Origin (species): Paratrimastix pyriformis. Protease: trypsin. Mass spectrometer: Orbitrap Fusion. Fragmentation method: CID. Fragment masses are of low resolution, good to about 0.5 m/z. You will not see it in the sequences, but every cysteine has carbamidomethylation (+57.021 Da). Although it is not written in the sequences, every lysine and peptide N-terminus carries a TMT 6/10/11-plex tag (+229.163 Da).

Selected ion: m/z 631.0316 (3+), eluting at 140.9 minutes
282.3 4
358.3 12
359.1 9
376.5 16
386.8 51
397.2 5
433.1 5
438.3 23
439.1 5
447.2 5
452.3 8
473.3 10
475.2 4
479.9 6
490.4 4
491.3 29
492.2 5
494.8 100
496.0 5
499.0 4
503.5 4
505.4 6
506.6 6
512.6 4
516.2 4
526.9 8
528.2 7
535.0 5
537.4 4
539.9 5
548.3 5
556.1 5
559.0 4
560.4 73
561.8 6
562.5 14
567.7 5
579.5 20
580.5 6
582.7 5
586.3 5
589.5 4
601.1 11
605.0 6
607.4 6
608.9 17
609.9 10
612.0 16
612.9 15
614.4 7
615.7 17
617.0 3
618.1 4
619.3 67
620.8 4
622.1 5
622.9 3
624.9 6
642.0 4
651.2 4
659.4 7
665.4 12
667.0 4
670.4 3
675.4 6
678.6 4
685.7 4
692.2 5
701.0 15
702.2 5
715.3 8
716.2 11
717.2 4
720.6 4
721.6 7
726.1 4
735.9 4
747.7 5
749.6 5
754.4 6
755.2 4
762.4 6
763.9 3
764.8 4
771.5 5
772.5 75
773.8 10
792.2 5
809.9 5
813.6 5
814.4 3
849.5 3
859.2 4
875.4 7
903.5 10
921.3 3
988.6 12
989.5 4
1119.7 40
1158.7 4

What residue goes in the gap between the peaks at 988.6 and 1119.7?
The spacing comes out at 131.1. That corresponds to methionine (M), residue mass 131.0.

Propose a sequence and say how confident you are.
{"CITSALLMPLADK": 0.99}

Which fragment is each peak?
358.3	y_1-18
376.5	y_1
386.8	y_5^2
438.3	b_6^2
452.3	y_6^2
473.3	y_2-18
491.3	y_2
492.2	y_2 isotope
494.8	b_7^2
560.4	b_8^2
562.5	y_3
601.1	y_9^2
608.9	b_9^2
665.4	b_10^2
675.4	y_4
701.0	b_11^2
754.4	y_5-18
762.4	b_5
772.5	y_5
875.4	b_6
903.5	y_6
988.6	b_7
989.5	b_7 isotope
1119.7	b_8

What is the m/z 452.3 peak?
The signal at m/z 452.3 corresponds to y_6^2, namely the last 6 residues (MPLADK), charge 2+.

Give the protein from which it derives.
WDR5-like beta-propeller domain-containing protein (PAPYR_7783, A0ABQ8UG56), residues 228 to 240.

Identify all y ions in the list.
y1, y2, y3, y4, y5, y6 and y9.